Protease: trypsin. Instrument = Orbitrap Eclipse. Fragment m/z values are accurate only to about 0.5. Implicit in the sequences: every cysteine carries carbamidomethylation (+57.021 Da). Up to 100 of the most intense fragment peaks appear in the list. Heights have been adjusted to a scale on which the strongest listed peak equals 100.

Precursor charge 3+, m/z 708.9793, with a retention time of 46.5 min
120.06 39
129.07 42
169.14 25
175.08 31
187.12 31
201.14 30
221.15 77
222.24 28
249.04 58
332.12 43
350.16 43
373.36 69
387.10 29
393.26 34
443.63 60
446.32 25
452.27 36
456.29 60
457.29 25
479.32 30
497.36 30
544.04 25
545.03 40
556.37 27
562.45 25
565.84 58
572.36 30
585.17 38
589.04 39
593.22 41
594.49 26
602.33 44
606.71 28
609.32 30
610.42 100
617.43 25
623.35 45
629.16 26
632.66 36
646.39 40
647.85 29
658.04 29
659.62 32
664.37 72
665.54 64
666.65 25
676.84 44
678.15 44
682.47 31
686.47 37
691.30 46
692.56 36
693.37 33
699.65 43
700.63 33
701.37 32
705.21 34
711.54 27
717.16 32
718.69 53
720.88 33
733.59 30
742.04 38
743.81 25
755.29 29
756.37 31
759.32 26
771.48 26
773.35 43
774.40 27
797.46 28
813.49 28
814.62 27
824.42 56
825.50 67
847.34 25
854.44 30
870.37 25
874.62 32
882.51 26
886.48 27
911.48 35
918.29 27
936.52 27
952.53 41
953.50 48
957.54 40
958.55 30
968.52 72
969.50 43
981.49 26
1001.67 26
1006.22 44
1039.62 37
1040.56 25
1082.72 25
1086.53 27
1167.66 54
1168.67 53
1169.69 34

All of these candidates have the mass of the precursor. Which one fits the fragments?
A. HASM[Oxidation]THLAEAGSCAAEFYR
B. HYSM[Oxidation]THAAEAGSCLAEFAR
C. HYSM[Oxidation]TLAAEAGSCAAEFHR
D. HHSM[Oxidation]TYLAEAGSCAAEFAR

It is D, HHSM[Oxidation]TYLAEAGSCAAEFAR. Per candidate, the matched b and y ions number 11 for A, 7 for B, 5 for C and 22 for D.

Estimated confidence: confident
Ion assignments:
175.08  y1+
393.26  y3+
664.37  y6+
824.42  y7+
911.48  y8+
968.52  y9+
1039.62  y10+
585.17  y11++
676.84  y13++
882.51  y16++
610.42  b5+
773.35  b6+
886.48  b7+
957.54  b8+
479.32  b8++
1086.53  b9+
544.04  b9++
755.29  b6-H2O+
120.06  immonium F
774.40  b6+ M+1
958.55  b8+ M+1
969.50  y9+ M+1
1040.56  y10+ M+1